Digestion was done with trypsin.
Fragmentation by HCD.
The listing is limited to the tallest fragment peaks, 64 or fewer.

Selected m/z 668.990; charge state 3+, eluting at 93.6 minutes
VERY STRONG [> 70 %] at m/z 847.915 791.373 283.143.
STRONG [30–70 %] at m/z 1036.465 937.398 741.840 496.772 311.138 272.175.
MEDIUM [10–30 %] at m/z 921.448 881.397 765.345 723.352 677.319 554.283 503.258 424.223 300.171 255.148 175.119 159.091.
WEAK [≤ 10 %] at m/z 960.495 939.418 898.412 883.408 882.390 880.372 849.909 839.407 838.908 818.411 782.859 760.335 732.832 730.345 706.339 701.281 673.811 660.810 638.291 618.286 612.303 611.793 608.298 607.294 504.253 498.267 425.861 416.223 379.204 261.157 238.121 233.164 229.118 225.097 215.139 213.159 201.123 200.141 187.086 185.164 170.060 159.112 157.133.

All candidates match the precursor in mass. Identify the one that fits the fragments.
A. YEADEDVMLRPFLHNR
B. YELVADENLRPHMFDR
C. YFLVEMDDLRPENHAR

Option: C; peptide: YFLVEMDDLRPENHAR. b and y ion matches: 2 for A, 2 for B and 12 for C.

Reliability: secure, 99%
Annotation:
a2+ 283.143
y14++ 847.915
y13++ 791.373
b2+ 311.138
y8++ 496.772
y12++ 741.840
y11++ 677.319
y9++ 554.283
y15++ 921.448
y6+ 723.352
y1+ 175.119
b3+ 424.223
y12-H2O++ 732.832
int LV-CO 185.164
y14-NH3++ 839.407
int FL-CO 233.164
y13-NH3++ 782.859
int LV 213.159
y14-H2O++ 838.908
int VE-CO 201.123
int VE 229.118
int FL 261.157
y10++ 611.793